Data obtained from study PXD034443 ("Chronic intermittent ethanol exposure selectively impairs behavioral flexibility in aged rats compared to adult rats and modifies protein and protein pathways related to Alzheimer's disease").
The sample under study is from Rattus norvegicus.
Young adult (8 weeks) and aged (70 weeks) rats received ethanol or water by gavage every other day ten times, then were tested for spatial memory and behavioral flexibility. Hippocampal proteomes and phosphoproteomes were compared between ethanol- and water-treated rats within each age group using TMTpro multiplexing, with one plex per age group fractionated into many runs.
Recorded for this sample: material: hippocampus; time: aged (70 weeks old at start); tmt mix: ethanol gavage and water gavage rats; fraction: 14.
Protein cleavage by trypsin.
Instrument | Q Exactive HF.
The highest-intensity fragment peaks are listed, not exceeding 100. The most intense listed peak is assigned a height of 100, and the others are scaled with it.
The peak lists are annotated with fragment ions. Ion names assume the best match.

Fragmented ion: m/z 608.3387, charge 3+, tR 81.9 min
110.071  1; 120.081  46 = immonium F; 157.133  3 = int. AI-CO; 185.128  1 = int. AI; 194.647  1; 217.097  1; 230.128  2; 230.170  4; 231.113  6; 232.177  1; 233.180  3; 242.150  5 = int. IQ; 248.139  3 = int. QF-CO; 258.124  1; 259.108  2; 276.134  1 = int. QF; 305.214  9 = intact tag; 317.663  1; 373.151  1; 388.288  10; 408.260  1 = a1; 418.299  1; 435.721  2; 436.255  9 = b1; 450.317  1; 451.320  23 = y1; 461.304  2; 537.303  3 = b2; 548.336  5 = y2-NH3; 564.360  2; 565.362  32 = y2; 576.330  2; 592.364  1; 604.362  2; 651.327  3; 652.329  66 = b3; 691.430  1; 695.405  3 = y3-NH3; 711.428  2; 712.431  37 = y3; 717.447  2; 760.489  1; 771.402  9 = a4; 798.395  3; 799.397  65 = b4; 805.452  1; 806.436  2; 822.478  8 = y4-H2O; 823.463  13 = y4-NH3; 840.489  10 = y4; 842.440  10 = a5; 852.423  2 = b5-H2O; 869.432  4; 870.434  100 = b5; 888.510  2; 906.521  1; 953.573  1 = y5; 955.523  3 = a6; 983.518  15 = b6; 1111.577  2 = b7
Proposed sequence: [TMTpro]-MTDFAIQFNK[TMTpro] (prob. 99%)
Modifications: a TMTpro tag on the N-terminus and a TMTpro tag on K10; Calculated monoisotopic mass: 1821.9944 Da; Mass error: -0.1 ppm; Bonds covered: 9 of 9; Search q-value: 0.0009; Organism: Rattus norvegicus; Precursor neutral mass: 1821.994 Da; Specificity: one end was not made by the enzyme